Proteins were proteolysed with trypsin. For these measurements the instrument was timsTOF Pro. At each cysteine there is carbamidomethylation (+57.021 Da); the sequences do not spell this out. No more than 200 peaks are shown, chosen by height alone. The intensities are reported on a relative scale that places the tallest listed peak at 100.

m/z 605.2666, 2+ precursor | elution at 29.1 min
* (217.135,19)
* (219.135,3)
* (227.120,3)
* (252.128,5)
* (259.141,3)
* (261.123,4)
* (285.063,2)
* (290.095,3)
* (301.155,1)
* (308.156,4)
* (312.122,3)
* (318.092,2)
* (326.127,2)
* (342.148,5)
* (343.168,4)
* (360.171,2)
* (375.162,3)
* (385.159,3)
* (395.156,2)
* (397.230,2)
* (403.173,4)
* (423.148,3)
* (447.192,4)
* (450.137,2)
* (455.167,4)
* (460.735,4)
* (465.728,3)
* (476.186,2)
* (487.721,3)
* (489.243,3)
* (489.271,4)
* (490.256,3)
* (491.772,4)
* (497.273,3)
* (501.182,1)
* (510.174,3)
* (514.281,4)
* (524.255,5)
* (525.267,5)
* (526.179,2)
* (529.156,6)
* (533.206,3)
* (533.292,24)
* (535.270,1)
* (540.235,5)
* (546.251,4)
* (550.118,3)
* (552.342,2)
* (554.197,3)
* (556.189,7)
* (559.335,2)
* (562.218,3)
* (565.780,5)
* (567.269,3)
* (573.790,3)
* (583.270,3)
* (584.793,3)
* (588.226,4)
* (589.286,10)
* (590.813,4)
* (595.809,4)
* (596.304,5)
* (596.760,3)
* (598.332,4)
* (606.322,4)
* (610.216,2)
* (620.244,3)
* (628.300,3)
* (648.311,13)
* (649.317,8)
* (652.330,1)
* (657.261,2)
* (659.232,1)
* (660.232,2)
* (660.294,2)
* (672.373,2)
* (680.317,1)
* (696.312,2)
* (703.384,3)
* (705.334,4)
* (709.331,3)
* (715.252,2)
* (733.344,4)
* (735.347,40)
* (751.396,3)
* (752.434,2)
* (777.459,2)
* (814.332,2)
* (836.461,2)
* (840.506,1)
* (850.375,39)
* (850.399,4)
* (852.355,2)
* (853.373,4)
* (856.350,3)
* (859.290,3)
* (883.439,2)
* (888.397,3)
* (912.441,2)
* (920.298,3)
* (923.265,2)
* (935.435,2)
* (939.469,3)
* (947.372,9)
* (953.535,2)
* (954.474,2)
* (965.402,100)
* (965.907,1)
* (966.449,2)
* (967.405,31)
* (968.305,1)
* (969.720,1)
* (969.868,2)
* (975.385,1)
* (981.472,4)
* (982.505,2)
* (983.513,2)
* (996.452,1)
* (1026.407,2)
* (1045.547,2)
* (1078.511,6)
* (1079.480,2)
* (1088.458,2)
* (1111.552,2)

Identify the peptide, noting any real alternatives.
MIDDSDLNMR
Certainty: secure
Also possible: none in contention

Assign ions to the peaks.
mz,ion
217.135,a(2)
227.120,b(2)-H2O
318.092,DDS internal
342.148,b(3)-H2O
403.173,y(3)-NH3
533.292,y(4)
562.218,b(5)
596.760,p-NH3++
648.311,y(5)
649.317,y(5) M+1
659.232,b(6)-H2O
735.347,y(6)
850.375,y(7)
965.402,y(8)

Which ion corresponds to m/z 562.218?
The peak at m/z 562.218 is b(5): the first 5 residues (MIDDS), charge 1+.

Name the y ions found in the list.
y4, y5, y6, y7 and y8.

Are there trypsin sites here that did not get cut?
No missed sites.

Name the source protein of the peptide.
Uncharacterized protein (CCNA_02025, A0A0H3C9M9), residues 1 to 10.